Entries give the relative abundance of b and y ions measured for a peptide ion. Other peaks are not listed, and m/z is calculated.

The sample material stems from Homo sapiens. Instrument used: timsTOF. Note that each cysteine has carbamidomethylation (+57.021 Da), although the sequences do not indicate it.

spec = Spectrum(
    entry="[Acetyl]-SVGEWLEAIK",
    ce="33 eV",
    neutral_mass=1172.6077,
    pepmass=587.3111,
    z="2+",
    Mz=np.array([331.234, 415.182, 460.277, 714.346, 759.440, 843.388]),
    ab=np.array([1.00, 0.46, 0.53, 0.48, 0.33, 0.48]),
    label=["y3", "b4", "y4", "b6", "y6", "b7"]
)

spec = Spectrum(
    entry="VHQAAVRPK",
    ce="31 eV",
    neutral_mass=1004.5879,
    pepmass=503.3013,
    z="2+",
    Mz=np.array([237.135, 365.193, 400.267, 570.372, 641.409, 762.437, 769.468]),
    ab=np.array([0.79, 0.28, 0.38, 0.18, 0.94, 0.23, 1.00]),
    label=["b2", "b3", "y3", "y5", "y6", "b7", "y7"]
)

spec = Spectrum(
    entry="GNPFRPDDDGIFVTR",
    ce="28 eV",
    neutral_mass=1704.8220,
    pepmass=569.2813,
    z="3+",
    Mz=np.array([276.167, 375.235, 522.303, 635.388, 645.826, 692.409, 719.360, 767.886, 807.436, 1071.449, 1134.543]),
    ab=np.array([0.44, 0.55, 1.00, 0.50, 0.25, 0.49, 0.45, 0.90, 0.29, 0.35, 0.06]),
    label=["y2", "y3", "y4", "y5", "y11++", "y6", "y12++", "y13++", "y7", "b10", "y10"]
)

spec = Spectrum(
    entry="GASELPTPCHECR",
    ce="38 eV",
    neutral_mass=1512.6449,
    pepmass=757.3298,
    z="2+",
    Mz=np.array([345.140, 458.225, 656.325, 858.335, 1056.435]),
    ab=np.array([0.62, 0.79, 1.00, 0.72, 0.68]),
    label=["b4", "b5", "b7", "y6", "y8"]
)

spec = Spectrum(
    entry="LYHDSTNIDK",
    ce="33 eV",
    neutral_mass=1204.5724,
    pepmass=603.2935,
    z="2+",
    Mz=np.array([414.214, 529.241, 616.273, 677.346, 717.320, 792.373, 831.363, 929.432]),
    ab=np.array([0.81, 1.00, 0.71, 0.66, 0.44, 0.85, 0.53, 0.51]),
    label=["b3", "b4", "b5", "y6", "b6", "y7", "b7", "y8"]
)